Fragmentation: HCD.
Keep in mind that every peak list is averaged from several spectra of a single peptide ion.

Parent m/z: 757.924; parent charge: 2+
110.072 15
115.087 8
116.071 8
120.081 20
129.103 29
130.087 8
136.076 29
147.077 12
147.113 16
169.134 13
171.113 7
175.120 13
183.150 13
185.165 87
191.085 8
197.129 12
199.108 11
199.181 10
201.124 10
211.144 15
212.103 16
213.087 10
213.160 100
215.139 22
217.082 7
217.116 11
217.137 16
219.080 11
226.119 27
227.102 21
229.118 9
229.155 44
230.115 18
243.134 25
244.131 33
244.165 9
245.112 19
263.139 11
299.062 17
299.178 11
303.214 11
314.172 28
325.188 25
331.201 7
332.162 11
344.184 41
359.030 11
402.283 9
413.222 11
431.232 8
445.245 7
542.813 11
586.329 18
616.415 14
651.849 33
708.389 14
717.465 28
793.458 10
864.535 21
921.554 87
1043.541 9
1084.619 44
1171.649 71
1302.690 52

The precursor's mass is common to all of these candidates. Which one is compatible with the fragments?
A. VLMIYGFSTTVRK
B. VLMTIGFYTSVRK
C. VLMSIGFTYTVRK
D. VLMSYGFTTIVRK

The answer is D. Counting the matched b and y ions gives 9 for A, 10 for B, 12 for C and 16 for D.

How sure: 99%
Assignments:
* 120.081 = Imm-F
* 129.103 = y1-18
* 130.087 = y1-17
* 136.076 = Imm-Y
* 147.113 = y1
* 185.165 = a2
* 191.085 = int. MS-28
* 197.129 = int. TI-18
* 213.160 = b2
* 215.139 = int. TI
* 219.080 = int. MS
* 303.214 = y2
* 332.162 = int. LMS
* 402.283 = y3
* 413.222 = b4-18
* 431.232 = b4
* 542.813 = y9^2
* 586.329 = y10^2
* 616.415 = y5
* 651.849 = y11^2
* 708.389 = y12^2
* 717.465 = y6
* 864.535 = y7
* 921.554 = y8
* 1084.619 = y9
* 1171.649 = y10
* 1302.690 = y11